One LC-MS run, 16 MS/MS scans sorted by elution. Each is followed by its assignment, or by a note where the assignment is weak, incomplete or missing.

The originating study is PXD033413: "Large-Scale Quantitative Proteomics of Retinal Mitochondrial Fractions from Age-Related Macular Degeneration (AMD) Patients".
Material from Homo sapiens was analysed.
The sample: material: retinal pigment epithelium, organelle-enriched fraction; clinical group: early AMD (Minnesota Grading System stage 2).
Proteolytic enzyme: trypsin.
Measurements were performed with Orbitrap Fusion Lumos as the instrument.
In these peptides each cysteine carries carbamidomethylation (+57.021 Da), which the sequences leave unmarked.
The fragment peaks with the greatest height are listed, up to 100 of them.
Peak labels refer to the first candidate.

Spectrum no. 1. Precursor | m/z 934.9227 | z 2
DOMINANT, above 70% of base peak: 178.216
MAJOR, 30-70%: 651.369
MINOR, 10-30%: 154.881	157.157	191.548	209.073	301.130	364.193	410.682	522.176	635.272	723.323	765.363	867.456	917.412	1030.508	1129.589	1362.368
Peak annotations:
- 651.369: y6
- 867.456: y8
- 1030.508: y9
- 1129.589: y10
- 765.363: y14-H2O 2+
Interpretation: GYTSDSEVYTDHGRPGK (90%)
Intensity explained: 29% | Measured neutral mass: 1867.831 Da

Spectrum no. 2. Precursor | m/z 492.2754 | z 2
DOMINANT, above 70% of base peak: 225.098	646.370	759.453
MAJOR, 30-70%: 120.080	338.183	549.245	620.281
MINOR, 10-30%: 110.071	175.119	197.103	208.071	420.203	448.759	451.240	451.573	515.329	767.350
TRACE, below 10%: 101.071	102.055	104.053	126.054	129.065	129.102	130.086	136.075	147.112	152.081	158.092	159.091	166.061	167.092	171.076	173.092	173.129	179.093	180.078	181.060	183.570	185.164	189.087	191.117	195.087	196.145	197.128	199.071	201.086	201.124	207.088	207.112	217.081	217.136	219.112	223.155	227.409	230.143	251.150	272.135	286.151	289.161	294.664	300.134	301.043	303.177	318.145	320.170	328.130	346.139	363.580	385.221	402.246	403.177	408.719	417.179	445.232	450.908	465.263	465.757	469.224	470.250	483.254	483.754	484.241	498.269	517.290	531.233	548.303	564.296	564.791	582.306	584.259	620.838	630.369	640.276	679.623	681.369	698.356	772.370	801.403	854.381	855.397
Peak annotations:
- 175.119: y1
- 303.177: y2
- 402.246: y3
- 515.329: y4
- 646.370: y5
- 759.453: y6
- 448.759: y7 2+
- 225.098: b2
- 338.183: b3
- 469.224: b4
- 582.306: b5
- 681.369: b6
- 158.092: y1-NH3
- 286.151: y2-NH3
- 385.221: y3-NH3
- 207.088: b2-H2O
- 320.170: b3-H2O
- 564.296: b5-H2O
- 197.103: a2
- 223.155: internal HI-CO
- 251.150: internal HI
- 101.071: Imm-Q
- 104.053: Imm-M
- 110.071: Imm-H
Interpretation: SHIMLVQR (99%)
Intensity explained: 48% | Measured neutral mass: 982.536 Da

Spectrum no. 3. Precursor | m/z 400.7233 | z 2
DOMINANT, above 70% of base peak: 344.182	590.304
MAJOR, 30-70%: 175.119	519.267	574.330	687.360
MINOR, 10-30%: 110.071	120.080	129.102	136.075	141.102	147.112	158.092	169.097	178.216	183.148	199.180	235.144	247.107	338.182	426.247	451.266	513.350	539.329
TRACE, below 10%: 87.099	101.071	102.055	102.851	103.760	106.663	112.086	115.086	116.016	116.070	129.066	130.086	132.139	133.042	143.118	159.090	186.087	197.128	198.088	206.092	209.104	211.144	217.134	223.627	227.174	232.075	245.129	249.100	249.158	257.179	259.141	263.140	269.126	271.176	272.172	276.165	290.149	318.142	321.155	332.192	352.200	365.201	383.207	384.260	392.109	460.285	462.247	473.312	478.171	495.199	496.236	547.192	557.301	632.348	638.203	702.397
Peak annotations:
- 175.119: y1
- 276.165: y2
- 462.247: y3
- 519.267: y4
- 590.304: y5
- 687.360: y6
- 344.182: y6 2+
- 211.144: b2
- 158.092: y1-NH3
- 259.141: y2-NH3
- 183.148: a2
- 112.086: Imm-R-NH3
- 159.090: Imm-W
Interpretation: LPAGWTR (99%)
Intensity explained: 39% | Measured neutral mass: 799.432 Da

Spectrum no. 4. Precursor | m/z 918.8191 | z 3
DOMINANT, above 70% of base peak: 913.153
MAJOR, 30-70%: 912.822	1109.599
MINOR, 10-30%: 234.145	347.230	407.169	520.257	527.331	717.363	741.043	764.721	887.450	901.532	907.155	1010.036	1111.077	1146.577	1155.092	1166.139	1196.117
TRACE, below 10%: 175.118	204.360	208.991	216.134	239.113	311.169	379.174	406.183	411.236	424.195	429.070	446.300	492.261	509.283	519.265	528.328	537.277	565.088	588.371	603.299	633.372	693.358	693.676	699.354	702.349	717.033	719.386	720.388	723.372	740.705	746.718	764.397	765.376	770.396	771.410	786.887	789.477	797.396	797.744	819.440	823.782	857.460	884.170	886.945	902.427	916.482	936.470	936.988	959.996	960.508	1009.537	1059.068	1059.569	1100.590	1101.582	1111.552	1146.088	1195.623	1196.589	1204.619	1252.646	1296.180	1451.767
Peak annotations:
- 234.145: y2
- 347.230: y3
- 446.300: y4
- 588.371: y6
- 901.532: y9
- 1451.767: y14
- 916.482: y17 2+
- 959.996: y18 2+
- 1009.537: y19 2+
- 1059.068: y20 2+
- 1109.599: y21 2+
- 1166.139: y22 2+
- 424.195: b4
- 537.277: b5
- 1155.092: b22 2+
- 1204.619: b23 2+
- 216.134: y2-H2O
- 1100.590: y21-H2O 2+
- 406.183: b4-H2O
- 407.169: b4-NH3
- 519.265: b5-H2O
- 520.257: b5-NH3
- 719.386: b7-H2O
- 819.440: b8-NH3
- 770.396: b15-NH3 2+
- 1146.088: b22-H2O 2+
- 1146.577: b22-NH3 2+
- 1195.623: b23-H2O 2+
- 1196.117: b23-NH3 2+
- 1252.646: b24-NH3 2+
- 1296.180: b25-NH3 2+
- 509.283: a5
- 912.822: parent-H2O 3+
- 913.153: parent-NH3 3+
- 239.113: internal TH
- 1010.036: y19 2+ M+1
- 1059.569: y20 2+ M+1
Interpretation: QGTHITVVSHSRPVGHCLEAAAVLSK (90%)
Intensity explained: 58% | Measured neutral mass: 2753.435 Da

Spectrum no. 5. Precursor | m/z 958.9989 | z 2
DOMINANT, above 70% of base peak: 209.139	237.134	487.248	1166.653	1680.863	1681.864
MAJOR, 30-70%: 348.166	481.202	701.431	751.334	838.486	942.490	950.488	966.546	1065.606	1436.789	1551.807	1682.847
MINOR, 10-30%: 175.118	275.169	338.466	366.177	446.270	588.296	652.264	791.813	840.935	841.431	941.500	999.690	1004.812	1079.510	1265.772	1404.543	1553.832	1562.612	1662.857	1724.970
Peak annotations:
- 175.118: y1
- 446.270: y4
- 701.431: y7
- 838.486: y8
- 966.546: y9
- 1065.606: y10
- 1166.653: y11
- 1436.789: y14
- 1551.807: y15
- 1680.863: y16
- 840.935: y16 2+
- 237.134: b2
- 366.177: b3
- 481.202: b4
- 652.264: b6
- 751.334: b7
- 1079.510: b10
- 1662.857: y16-H2O
- 348.166: b3-H2O
- 209.139: a2
- 950.488: parent-NH3 2+
- 841.431: y16 2+ M+1
- 1681.864: y16 M+1
Interpretation: HVEDGNVTVQHAALSALR (99%)
Intensity explained: 76% | Measured neutral mass: 1915.983 Da

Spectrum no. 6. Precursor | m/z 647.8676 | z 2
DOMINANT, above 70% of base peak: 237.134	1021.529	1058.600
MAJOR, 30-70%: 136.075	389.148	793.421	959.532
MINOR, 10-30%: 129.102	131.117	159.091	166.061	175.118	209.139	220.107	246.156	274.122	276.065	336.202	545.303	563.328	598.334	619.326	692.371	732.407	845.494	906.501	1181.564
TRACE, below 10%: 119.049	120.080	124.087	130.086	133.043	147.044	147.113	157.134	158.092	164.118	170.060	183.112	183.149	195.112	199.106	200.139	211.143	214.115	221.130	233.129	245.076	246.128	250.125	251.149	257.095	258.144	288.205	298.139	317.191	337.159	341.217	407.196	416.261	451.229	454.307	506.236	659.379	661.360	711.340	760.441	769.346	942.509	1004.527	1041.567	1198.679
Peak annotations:
- 175.118: y1
- 246.156: y2
- 506.236: y4
- 619.326: y5
- 732.407: y6
- 845.494: y7
- 959.532: y8
- 1058.600: y9
- 598.334: y10 2+
- 237.134: b2
- 336.202: b3
- 563.328: b5
- 158.092: y1-NH3
- 942.509: y8-NH3
- 1041.567: y9-NH3
- 659.379: b6-NH3
- 209.139: a2
- 341.217: internal NLL
Interpretation: VHVNLLLMEAR (99%)
Intensity explained: 43% | Measured neutral mass: 1293.721 Da
Probable second peptide in the scan: LCDLTFEQIR, 2+, precursor 647.83. Ions: b2 274.122, y2 288.205, b3 389.148, y3 416.261, y4 545.303, y5 692.371, y6 793.421, y7 906.501, y8 1021.529, y9 1181.564

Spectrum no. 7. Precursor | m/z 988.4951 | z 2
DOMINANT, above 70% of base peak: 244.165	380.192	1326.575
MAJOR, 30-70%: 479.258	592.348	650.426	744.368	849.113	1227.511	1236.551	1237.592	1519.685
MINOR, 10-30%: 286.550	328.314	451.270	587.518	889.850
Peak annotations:
- 244.165: y2
- 650.426: y6
- 1227.511: b10
- 1326.575: b11
Interpretation: MWIQECNGHAVPPLVPK (60%)
Measured neutral mass: 1974.976 Da

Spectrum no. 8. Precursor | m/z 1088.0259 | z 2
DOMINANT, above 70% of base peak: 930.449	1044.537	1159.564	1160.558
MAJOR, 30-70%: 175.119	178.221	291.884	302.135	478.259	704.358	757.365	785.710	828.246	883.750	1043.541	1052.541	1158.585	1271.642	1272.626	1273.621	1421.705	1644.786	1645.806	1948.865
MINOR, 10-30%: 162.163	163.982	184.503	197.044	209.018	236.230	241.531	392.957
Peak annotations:
- 175.119: y1
- 704.358: y6
- 930.449: y8
- 1043.541: y9
- 1158.585: y10
- 1271.642: y11
- 302.135: b3
Interpretation: VSDMVEDKLDLPEEDITAR (90%)
Intensity explained: 24% | Measured neutral mass: 2174.037 Da

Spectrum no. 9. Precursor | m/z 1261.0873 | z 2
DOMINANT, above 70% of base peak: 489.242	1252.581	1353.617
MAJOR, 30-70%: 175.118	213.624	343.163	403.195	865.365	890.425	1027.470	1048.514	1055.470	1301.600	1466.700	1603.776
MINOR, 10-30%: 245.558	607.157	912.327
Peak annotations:
- 175.118: y1
- 489.242: y4
- 865.365: y8
- 1353.617: y12
- 1466.700: y13
- 1603.776: y14
- 1048.514: y18 2+
- 1055.470: b8
- 1027.470: a8
- 1252.581: parent-NH3 2+
Interpretation: FYDQLNHHIFELVSSSDANER (90%)
Intensity explained: 69% | Measured neutral mass: 2520.160 Da

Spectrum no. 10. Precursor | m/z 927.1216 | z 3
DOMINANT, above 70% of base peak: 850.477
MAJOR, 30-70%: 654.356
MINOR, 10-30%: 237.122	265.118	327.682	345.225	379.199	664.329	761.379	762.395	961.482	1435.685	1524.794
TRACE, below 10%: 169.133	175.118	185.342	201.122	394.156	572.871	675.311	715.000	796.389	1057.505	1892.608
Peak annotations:
- 175.118: y1
- 345.225: y3
- 654.356: y6
- 327.682: y6 2+
- 850.477: y8
- 265.118: b2
- 394.156: b3
- 237.122: a2
- 379.199: internal PPPS
- 675.311: internal PTFSNQ
Interpretation: TYETPPPSPGLDPTFSNQPVPPDAVR (90%)
Intensity explained: 64% | Measured neutral mass: 2778.343 Da

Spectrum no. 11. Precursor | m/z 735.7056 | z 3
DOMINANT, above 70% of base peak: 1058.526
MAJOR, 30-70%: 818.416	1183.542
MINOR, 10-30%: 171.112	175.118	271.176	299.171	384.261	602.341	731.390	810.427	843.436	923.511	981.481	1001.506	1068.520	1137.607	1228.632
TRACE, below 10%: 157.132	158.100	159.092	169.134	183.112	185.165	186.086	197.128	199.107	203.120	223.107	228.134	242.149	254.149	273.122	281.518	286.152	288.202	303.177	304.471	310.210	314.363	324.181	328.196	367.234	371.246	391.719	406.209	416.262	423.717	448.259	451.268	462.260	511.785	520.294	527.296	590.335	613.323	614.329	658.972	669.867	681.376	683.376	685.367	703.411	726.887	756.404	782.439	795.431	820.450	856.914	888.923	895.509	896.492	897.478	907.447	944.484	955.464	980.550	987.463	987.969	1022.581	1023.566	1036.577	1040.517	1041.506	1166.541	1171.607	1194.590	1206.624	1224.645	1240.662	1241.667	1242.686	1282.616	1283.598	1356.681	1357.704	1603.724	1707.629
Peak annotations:
- 175.118: y1
- 303.177: y2
- 416.262: y3
- 602.341: y4
- 731.390: y5
- 818.416: y6
- 981.481: y7
- 1068.520: y8
- 1183.542: y9
- 1282.616: y10
- 242.149: b2
- 527.296: b4
- 810.427: b6
- 923.511: b7
- 462.260: b7 2+
- 1022.581: b8
- 1137.607: b9
- 1224.645: b10
- 286.152: y2-NH3
- 1206.624: b10-H2O
- 159.092: Imm-W
Interpretation: LQERPWLVDSYSEWLQR (99%)
Intensity explained: 34% | Measured neutral mass: 2204.095 Da

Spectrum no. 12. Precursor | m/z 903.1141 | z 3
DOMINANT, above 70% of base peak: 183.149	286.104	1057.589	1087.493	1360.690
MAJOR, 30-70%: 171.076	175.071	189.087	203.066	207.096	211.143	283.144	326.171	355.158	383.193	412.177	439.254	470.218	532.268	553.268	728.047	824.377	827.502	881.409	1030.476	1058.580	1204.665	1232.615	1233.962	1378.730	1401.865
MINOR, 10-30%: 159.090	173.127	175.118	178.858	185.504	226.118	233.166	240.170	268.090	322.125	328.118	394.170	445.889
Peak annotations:
- 207.096: y2
- 322.125: y3
- 532.268: y5
- 1030.476: y11
- 1087.493: y12
- 827.502: b7
- 1057.589: b9
- 1204.665: b10
- 1378.730: b12
- 189.087: y2-H2O
- 233.166: a2
- 226.118: internal PGA
- 326.171: internal PID
- 383.193: internal GPID
- 439.254: internal PLID
Interpretation: FLKPLIDTEFSSIEGPGAESGPIDST (90%)
Intensity explained: 40% | Measured neutral mass: 2706.320 Da

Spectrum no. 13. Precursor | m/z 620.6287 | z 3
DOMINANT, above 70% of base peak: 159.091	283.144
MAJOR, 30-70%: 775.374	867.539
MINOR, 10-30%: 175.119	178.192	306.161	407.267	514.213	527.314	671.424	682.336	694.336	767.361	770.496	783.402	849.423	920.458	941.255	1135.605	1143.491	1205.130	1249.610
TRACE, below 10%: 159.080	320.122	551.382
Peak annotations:
- 407.267: y3
- 783.402: y6
- 920.458: y7
- 1249.610: y10
- 682.336: y11 2+
- 775.374: y12 2+
- 283.144: a2
- 159.091: Imm-W
Interpretation: YFWNDTIHNFDFLK (90%)
Intensity explained: 56% | Measured neutral mass: 1858.864 Da

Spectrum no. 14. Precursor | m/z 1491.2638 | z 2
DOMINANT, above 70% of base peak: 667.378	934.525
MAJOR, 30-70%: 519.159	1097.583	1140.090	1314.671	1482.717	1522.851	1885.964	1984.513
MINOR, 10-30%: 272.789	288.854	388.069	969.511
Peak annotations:
- 667.378: b6
- 934.525: b9
- 1097.583: b10
Interpretation: KPEAQLPAVYPFAAAMYQNELFNLQK (60%)
Measured neutral mass: 2980.513 Da

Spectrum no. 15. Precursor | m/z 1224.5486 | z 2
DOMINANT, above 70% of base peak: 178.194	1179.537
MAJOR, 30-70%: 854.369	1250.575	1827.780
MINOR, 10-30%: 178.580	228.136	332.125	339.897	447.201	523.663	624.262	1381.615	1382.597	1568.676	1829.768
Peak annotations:
- 624.262: y5
- 854.369: y7
- 1179.537: y10
- 1250.575: y11
- 1381.615: y12
- 1827.780: y15
- 447.201: y4-NH3
- 332.125: b3-H2O
Interpretation: DSFIGTPYWMAPEVVMCETSK (90%)
Intensity explained: 61% | Measured neutral mass: 2447.083 Da

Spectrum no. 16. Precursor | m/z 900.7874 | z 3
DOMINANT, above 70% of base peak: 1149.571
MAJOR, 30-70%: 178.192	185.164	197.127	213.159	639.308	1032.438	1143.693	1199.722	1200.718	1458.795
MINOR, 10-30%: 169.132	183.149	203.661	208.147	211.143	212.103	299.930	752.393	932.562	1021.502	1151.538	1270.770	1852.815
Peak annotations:
- 639.308: y7
- 752.393: y8
- 1149.571: y11
- 1458.795: y14
- 1032.438: b9
Interpretation: ELVCAGECLPLPVLPNWIGGGYGTK (60%)
Measured neutral mass: 2699.340 Da